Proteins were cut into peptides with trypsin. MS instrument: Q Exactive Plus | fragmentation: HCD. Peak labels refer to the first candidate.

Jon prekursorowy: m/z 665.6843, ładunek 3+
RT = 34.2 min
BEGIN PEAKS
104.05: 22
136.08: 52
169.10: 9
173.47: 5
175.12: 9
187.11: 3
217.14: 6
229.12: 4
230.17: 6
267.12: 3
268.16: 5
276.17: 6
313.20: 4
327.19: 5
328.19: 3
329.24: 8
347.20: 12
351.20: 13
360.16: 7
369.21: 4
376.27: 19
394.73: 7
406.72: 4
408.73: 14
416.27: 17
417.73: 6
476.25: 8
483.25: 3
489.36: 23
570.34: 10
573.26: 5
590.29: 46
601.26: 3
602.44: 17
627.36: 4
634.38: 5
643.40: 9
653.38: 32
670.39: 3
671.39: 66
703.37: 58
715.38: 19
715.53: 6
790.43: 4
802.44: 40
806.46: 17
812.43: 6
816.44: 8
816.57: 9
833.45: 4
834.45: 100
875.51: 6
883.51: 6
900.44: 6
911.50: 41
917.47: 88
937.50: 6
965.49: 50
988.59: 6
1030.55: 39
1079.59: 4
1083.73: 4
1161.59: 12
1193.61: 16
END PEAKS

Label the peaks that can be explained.
834.45 = b6; 917.47 = y8; 671.39 = b5; 703.37 = y6; 136.08 = imm. Y; 965.49 = b7; 590.29 = y5; 802.44 = y7; 1030.55 = y9; 653.38 = b5-H2O; 104.05 = imm. M; 416.27 = b2; 806.46 = a6; 1193.61 = b9; 1161.59 = y10; 347.20 = y3; 570.34 = b4; 175.12 = y1; 643.40 = a5; 816.44 = b6-H2O; 329.24 = b1; 476.25 = y4; 360.16 = int MID; 937.50 = a7; 276.17 = y2; 900.44 = y8-NH3; 230.17 = whole tag; 573.26 = y5-NH3; 229.12 = int ID; 328.19 = int IDV

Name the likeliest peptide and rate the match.
(tmt)-VSPGTYMIDVLNEATR, probability 0.99

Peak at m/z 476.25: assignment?
At m/z 476.25: y4, corresponding to the last 4 residues (EATR), charge 1+.

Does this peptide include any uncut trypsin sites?
Zero.

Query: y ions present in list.
y1, y2, y3, y4, y5, y6, y7, y8, y9 and y10.

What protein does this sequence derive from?
TUG ubiquitin-like domain-containing protein (CTHT_0054180, G0SBN2, Chaetomium thermophilum), residues 19 to 34.